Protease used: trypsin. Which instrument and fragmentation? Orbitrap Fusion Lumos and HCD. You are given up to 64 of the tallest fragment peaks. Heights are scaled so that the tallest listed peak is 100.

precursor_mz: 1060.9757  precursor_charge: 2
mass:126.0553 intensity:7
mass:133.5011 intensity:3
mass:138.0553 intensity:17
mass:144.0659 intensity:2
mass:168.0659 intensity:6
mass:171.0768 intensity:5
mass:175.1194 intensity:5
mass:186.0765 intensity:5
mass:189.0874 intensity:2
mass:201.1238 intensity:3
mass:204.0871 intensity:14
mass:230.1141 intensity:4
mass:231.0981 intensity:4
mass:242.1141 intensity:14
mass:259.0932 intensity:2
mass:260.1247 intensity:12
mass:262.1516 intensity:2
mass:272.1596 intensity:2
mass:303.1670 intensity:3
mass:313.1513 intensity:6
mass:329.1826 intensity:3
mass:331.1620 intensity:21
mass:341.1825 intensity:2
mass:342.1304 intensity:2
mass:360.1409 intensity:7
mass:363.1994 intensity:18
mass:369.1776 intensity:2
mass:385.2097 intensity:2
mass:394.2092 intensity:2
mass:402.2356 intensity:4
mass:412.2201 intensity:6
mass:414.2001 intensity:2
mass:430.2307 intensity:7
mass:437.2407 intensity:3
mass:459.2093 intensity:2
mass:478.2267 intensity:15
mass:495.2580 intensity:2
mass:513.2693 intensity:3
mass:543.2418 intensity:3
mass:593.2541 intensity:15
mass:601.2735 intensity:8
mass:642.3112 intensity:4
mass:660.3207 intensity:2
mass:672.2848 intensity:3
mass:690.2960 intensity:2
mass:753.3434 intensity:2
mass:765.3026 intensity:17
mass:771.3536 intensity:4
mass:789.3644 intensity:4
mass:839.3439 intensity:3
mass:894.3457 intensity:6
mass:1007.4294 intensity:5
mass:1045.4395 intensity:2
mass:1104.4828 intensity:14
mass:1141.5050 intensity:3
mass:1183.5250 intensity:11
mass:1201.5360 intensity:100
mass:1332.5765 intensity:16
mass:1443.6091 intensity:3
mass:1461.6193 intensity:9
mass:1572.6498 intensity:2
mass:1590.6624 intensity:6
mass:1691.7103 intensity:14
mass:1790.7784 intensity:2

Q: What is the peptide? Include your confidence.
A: TSAAVTEEMPPLEGDDDTSR - 99%

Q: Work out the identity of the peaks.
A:
ion	m/z
b2-H2O	171.0768
y1	175.1194
b2	189.0874
int(VT)	201.1238
int(SAA)	230.1141
int(TE)	231.0981
b3-H2O	242.1141
int(EE)	259.0932
b3	260.1247
y2	262.1516
int(AVT)	272.1596
a4	303.1670
b4-H2O	313.1513
int(SAAV)	329.1826
b4	331.1620
int(TEE-H2O)	342.1304
int(TEE)	360.1409
y3	363.1994
a5	402.2356
b5-H2O	412.2201
b5	430.2307
int(PPLE)	437.2407
int(VTEE)	459.2093
y4	478.2267
b6-H2O	513.2693
y5	593.2541
y11 2+	601.2735
b7-H2O	642.3112
b7	660.3207
y7	765.3026
b8-H2O	771.3536
b8	789.3644
y8	894.3457
y9	1007.4294
y10	1104.4828
y11-H2O	1183.5250
y11	1201.5360
y12	1332.5765
y13-H2O	1443.6091
y13	1461.6193
y14-H2O	1572.6498
y14	1590.6624
y15	1691.7103
y16	1790.7784

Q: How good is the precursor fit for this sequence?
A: Using the theoretical m/z of 1060.9681, one obtains an error of +7.2 ppm.

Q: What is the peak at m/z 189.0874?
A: m/z 189.0874 is labelled b2, which refers to the first 2 residues (TS), charge 1+.

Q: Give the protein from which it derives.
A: Putative heat shock protein HSP 90-alpha A4 (HSP90AA4P, Q58FG1, Homo sapiens), residues 396 to 415 (not unique: other genes encoding it, 2).